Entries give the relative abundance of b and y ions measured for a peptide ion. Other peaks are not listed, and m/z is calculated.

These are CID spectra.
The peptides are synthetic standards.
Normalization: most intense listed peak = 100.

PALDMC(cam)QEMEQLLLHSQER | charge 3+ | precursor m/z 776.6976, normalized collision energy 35
• picco 260.130: 1 y4++
• picco 282.181: 6 b3
• picco 328.659: 3 y5++
• picco 385.201: 2 y6++
• picco 397.208: 15 b4
• picco 432.220: 2 y3
• picco 441.743: 6 y7++
• picco 498.285: 3 y8++
• picco 519.252: 20 y4
• picco 528.249: 8 b5
• picco 562.315: 5 y9++
• picco 626.836: 7 y10++
• picco 656.311: 100 y5
• picco 688.279: 7 b6
• picco 692.356: 7 y11++
• picco 769.395: 18 y6
• picco 816.338: 5 b7
• picco 820.907: 5 y13++
• picco 882.479: 11 y7
• picco 900.922: 42 y14++
• picco 905.420: 7 b15++
• picco 945.380: 9 b8
• picco 948.936: 6 b16++
• picco 966.442: 58 y15++
• picco 995.563: 8 y8
• picco 1023.956: 93 y16++
• picco 1076.421: 11 b9
• picco 1077.487: 14 b18++
• picco 1080.498: 98 y17++
• picco 1116.016: 30 y18++
• picco 1123.622: 4 y9
• picco 1205.464: 5 b10
• picco 1252.664: 1 y10
• picco 1333.522: 6 b11
• picco 1383.705: 2 y11
• picco 1446.606: 2 b12
• picco 1512.748: 2 y12
• picco 1559.690: 1 b13
• picco 1672.774: 2 b14

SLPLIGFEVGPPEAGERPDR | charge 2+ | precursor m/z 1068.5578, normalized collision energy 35
• picco 298.176: 1 b3
• picco 387.199: 13 y3
• picco 411.260: 6 b4
• picco 524.344: 5 b5
• picco 543.300: 7 y4
• picco 562.278: 4 y10++
• picco 581.366: 7 b6
• picco 590.789: 3 y11++
• picco 640.323: 27 y12++
• picco 672.342: 3 y5
• picco 704.844: 7 y13++
• picco 728.434: 8 b7
• picco 729.364: 4 y6
• picco 778.379: 13 y14++
• picco 800.401: 18 y7
• picco 806.889: 18 y15++
• picco 857.477: 9 b8
• picco 863.431: 23 y16++
• picco 875.462: 4 b17++
• picco 929.444: 5 y8
• picco 956.545: 9 b9
• picco 968.500: 88 y18++
• picco 981.502: 7 b19++
• picco 1013.567: 14 b10
• picco 1025.042: 19 y19++
• picco 1026.496: 12 y9
• picco 1110.619: 3 b11
• picco 1123.549: 19 y10
• picco 1180.571: 16 y11
• picco 1207.672: 6 b12
• picco 1279.639: 18 y12
• picco 1336.715: 10 b13
• picco 1407.752: 3 b14
• picco 1408.682: 4 y13
• picco 1464.773: 3 b15
• picco 1555.750: 3 y14
• picco 1593.816: 10 b16
• picco 1612.771: 7 y15
• picco 1725.855: 3 y16
• picco 1749.917: 19 b17
• picco 1838.940: 1 y17
• picco 1846.970: 1 b18
• picco 1961.997: 100 b19

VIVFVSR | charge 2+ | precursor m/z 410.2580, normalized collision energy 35
• picco 175.119: 1 y1
• picco 213.160: 35 b2
• picco 262.151: 3 y2
• picco 304.182: 5 y5++
• picco 312.228: 11 b3
• picco 360.724: 1 y6++
• picco 361.219: 6 y3
• picco 459.297: 3 b4
• picco 508.288: 23 y4
• picco 558.365: 2 b5
• picco 607.356: 100 y5
• picco 645.397: 1 b6
• picco 720.440: 1 y6

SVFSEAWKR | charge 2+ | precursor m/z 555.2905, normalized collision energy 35
• picco 175.119: 5 y1
• picco 187.108: 7 b2
• picco 280.669: 1 y4++
• picco 303.214: 4 y2
• picco 334.176: 4 b3
• picco 345.190: 2 y5++
• picco 388.706: 7 y6++
• picco 421.208: 1 b4
• picco 462.240: 100 y7++
• picco 468.235: 1 b8++
• picco 489.293: 11 y3
• picco 511.775: 4 y8++
• picco 550.251: 1 b5
• picco 560.330: 8 y4
• picco 621.288: 2 b6
• picco 689.373: 13 y5
• picco 776.405: 33 y6
• picco 807.367: 1 b7
• picco 923.473: 40 y7
• picco 935.462: 1 b8
• picco 1022.542: 1 y8

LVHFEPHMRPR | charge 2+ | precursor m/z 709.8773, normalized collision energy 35
• picco 213.160: 1 b2
• picco 272.172: 10 y2
• picco 350.219: 26 b3
• picco 362.195: 1 b6++
• picco 397.216: 9 y6++
• picco 428.273: 3 y3
• picco 461.737: 1 y7++
• picco 496.245: 2 b8++
• picco 497.287: 14 b4
• picco 535.272: 6 y8++
• picco 559.313: 4 y4
• picco 574.295: 8 b9++
• picco 603.801: 55 y9++
• picco 626.330: 65 b5
• picco 653.335: 15 y10++
• picco 696.372: 3 y5
• picco 723.382: 2 b6
• picco 793.425: 100 y6
• picco 860.441: 5 b7
• picco 922.468: 11 y7
• picco 991.482: 6 b8
• picco 1069.536: 11 y8
• picco 1147.583: 18 b9
• picco 1206.595: 1 y9
• picco 1244.636: 3 b10

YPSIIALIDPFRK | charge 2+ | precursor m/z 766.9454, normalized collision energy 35
• picco 261.123: 1 b2
• picco 303.214: 1 y2
• picco 348.155: 2 b3
• picco 388.227: 1 y6++
• picco 450.282: 1 y3
• picco 461.239: 4 b4
• picco 480.287: 4 y8++
• picco 547.335: 100 y4
• picco 574.324: 7 b5
• picco 593.371: 2 y10++
• picco 636.887: 7 y11++
• picco 645.361: 8 b6
• picco 662.362: 18 y5
• picco 685.414: 10 y12++
• picco 693.893: 5 b12++
• picco 758.445: 16 b7
• picco 775.446: 9 y6
• picco 871.529: 10 b8
• picco 888.530: 15 y7
• picco 959.567: 27 y8
• picco 986.556: 50 b9
• picco 1072.651: 19 y9
• picco 1083.609: 1 b10
• picco 1185.735: 3 y10
• picco 1230.677: 1 b11
• picco 1272.767: 5 y11
• picco 1369.820: 1 y12
• picco 1386.778: 2 b12

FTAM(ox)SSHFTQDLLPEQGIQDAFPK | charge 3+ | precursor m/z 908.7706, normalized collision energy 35
• picco 289.153: 1 y5++
• picco 353.182: 3 y6++
• picco 391.234: 16 y3
• picco 438.235: 1 y8++
• picco 462.271: 6 y4
• picco 463.197: 3 b8++
• picco 467.196: 3 b4
• picco 502.264: 3 y9++
• picco 554.228: 4 b5
• picco 577.298: 8 y5
• picco 615.312: 88 y11++
• picco 635.264: 24 b11++
• picco 641.260: 5 b6
• picco 691.806: 28 b12++
• picco 705.357: 12 y6
• picco 728.396: 7 y13++
• picco 748.348: 68 b13++
• picco 778.319: 19 b7
• picco 785.909: 14 y14++
• picco 818.441: 13 y7
• picco 849.938: 6 y15++
• picco 861.396: 5 b15++
• picco 875.462: 27 y8
• picco 900.462: 37 y16++
• picco 925.387: 5 b8
• picco 925.425: 5 b16++
• picco 953.936: 6 b17++
• picco 973.997: 5 y17++
• picco 1003.521: 8 y9
• picco 1010.478: 12 b18++
• picco 1026.435: 4 b9
• picco 1042.526: 4 y18++
• picco 1074.507: 14 b19++
• picco 1129.558: 3 y20++
• picco 1132.563: 9 y10
• picco 1154.494: 6 b10
• picco 1167.539: 54 b21++
• picco 1229.616: 100 y11
• picco 1238.594: 1 y22++
• picco 1241.073: 95 b22++
• picco 1269.521: 3 b11
• picco 1289.600: 5 b23++
• picco 1342.700: 5 y12
• picco 1382.604: 6 b12
• picco 1455.784: 1 y13
• picco 1495.689: 33 b13
• picco 1570.811: 1 y14
• picco 1592.741: 1 b14

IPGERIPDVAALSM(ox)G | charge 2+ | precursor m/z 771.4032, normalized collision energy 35
• picco 223.075: 4 y2
• picco 268.166: 1 b3
• picco 310.107: 35 y3
• picco 382.227: 1 b7++
• picco 397.208: 2 b4
• picco 423.191: 17 y4
• picco 489.274: 2 b9++
• picco 494.228: 16 y5
• picco 524.793: 2 b10++
• picco 553.309: 17 b5
• picco 560.311: 41 b11++
• picco 565.265: 18 y6
• picco 573.303: 1 y11++
• picco 616.854: 16 b12++
• picco 637.824: 2 y12++
• picco 660.370: 16 b13++
• picco 664.333: 14 y7
• picco 666.335: 50 y13++
• picco 666.393: 50 b6
• picco 714.861: 65 y14++
• picco 733.887: 43 b14++
• picco 763.446: 3 b7
• picco 779.360: 1 y8
• picco 876.413: 38 y9
• picco 878.473: 31 b8
• picco 977.541: 46 b9
• picco 989.497: 5 y10
• picco 1048.579: 56 b10
• picco 1119.616: 72 b11
• picco 1145.598: 5 y11
• picco 1232.700: 100 b12
• picco 1274.641: 1 y12
• picco 1319.732: 24 b13
• picco 1331.662: 8 y13
• picco 1428.715: 1 y14

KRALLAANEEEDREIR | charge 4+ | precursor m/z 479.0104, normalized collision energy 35
• picco 143.105: 1 b2++
• picco 157.113: 1 b4+++
• picco 175.119: 2 y1
• picco 209.126: 1 y3++
• picco 218.487: 1 b6+++
• picco 230.129: 1 y5+++
• picco 235.166: 1 b4++
• picco 242.166: 1 b7+++
• picco 273.144: 1 y6+++
• picco 285.203: 1 b2
• picco 287.177: 8 y4++
• picco 288.203: 21 y2
• picco 291.708: 10 b5++
• picco 323.194: 1 b9+++
• picco 327.227: 6 b6++
• picco 344.690: 25 y5++
• picco 356.240: 2 b3
• picco 362.745: 10 b7++
• picco 366.208: 1 b10+++
• picco 397.186: 5 y9+++
• picco 409.212: 14 y6++
• picco 409.223: 14 b11+++
• picco 417.246: 1 y3
• picco 419.767: 2 b8++
• picco 420.865: 8 y10+++
• picco 444.544: 6 y11+++
• picco 469.325: 6 b4
• picco 473.733: 7 y7++
• picco 482.239: 1 y12+++
• picco 484.288: 1 b9++
• picco 499.599: 2 b13+++
• picco 538.254: 33 y8++
• picco 542.613: 22 b14+++
• picco 548.809: 4 b10++
• picco 573.347: 4 y4
• picco 582.409: 13 b5
• picco 595.276: 100 y9++
• picco 595.646: 100 y15+++
• picco 613.330: 14 b11++
• picco 630.794: 75 y10++
• picco 653.446: 10 b6
• picco 666.313: 39 y11++
• picco 670.844: 3 b12++
• picco 688.374: 1 y5
• picco 722.855: 6 y12++
• picco 724.483: 4 b7
• picco 779.397: 1 y13++
• picco 813.416: 1 b14++
• picco 814.916: 1 y14++
• picco 838.526: 1 b8
• picco 892.966: 1 y15++
• picco 967.568: 1 b9
• picco 1096.611: 1 b10

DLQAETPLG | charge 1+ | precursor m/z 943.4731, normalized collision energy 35
• picco 286.176: 2 y3
• picco 357.177: 3 b3
• picco 387.224: 6 y4
• picco 428.214: 4 b4
• picco 516.266: 2 y5
• picco 557.257: 8 b5
• picco 587.304: 3 y6
• picco 658.304: 100 b6
• picco 715.362: 8 y7
• picco 755.357: 8 b7
• picco 828.446: 6 y8
• picco 868.441: 55 b8

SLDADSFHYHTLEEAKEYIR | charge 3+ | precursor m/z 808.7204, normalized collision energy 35
• picco 226.137: 1 y3++
• picco 288.203: 5 y2
• picco 316.150: 23 b3
• picco 387.187: 4 b4
• picco 390.224: 6 y6++
• picco 437.190: 2 b8++
• picco 451.266: 29 y3
• picco 454.745: 8 y7++
• picco 502.214: 16 b5
• picco 519.267: 3 y8++
• picco 575.809: 14 y9++
• picco 580.309: 57 y4
• picco 587.252: 11 b10++
• picco 589.246: 10 b6
• picco 626.333: 33 y10++
• picco 637.775: 15 b11++
• picco 694.318: 6 b12++
• picco 694.862: 46 y11++
• picco 708.404: 38 y5
• picco 736.315: 43 b7
• picco 758.839: 50 b13++
• picco 776.394: 75 y12++
• picco 779.441: 47 y6
• picco 823.360: 20 b14++
• picco 844.923: 100 y13++
• picco 858.879: 23 b15++
• picco 873.374: 18 b8
• picco 908.484: 40 y7
• picco 1036.437: 16 b9
• picco 1037.526: 43 y8
• picco 1068.979: 7 b18++
• picco 1150.610: 14 y9
• picco 1169.061: 1 y19++
• picco 1173.496: 12 b10
• picco 1251.658: 16 y10
• picco 1274.544: 5 b11
• picco 1387.628: 5 b12
• picco 1388.717: 13 y11
• picco 1516.670: 7 b13
• picco 1551.780: 6 y12
• picco 1645.713: 1 b14
• picco 1688.839: 1 y13
• picco 1716.750: 1 b15